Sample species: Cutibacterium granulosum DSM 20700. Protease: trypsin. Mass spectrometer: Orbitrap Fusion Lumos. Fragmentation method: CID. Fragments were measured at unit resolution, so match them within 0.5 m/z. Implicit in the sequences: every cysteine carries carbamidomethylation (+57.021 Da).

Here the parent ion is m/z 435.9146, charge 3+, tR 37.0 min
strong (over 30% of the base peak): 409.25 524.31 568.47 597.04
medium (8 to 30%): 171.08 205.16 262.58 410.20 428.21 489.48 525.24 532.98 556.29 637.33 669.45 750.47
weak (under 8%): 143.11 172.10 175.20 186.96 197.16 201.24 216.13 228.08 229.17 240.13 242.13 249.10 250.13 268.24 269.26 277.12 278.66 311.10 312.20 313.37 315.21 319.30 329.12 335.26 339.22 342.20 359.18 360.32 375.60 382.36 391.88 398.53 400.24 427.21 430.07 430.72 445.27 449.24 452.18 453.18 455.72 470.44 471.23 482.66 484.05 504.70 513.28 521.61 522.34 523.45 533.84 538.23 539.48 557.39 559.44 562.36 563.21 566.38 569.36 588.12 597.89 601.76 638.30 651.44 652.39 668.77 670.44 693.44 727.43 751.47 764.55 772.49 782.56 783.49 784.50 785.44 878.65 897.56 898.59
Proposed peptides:
1. LGASVQLLDPHR [secure, 99%]
Mods: none; Theoretical neutral mass: 1304.7201 Da; Precursor error: +1.4 ppm; Intensity explained: 78%; Precursor neutral mass: 1304.722 Da
Marked peaks:
- a2, 143.11
- b2, 171.08
- y1, 175.20
- y3^2, 205.16
- b3, 242.13
- y4^2, 262.58
- b6^2, 278.66
- y2, 312.20
- b4, 329.12
- b7^2, 335.26
- y3, 409.25
- y3 13C, 410.20
- b5, 428.21
- b9^2, 449.24
- y8^2, 489.48
- y4, 524.31
- y4 13C, 525.24
- y9^2, 532.98
- b6, 556.29
- y10^2, 568.47
- y11^2, 597.04
- y5, 637.33
- y5 13C, 638.30
- b7-18, 651.44
- b7-18 13C, 652.39
- b7, 669.45
- b7 13C, 670.44
- y6, 750.47
- y6 13C, 751.47
- b8, 782.56
- b8 13C, 783.49
- y7, 878.65
- b9, 897.56
- b9 13C, 898.59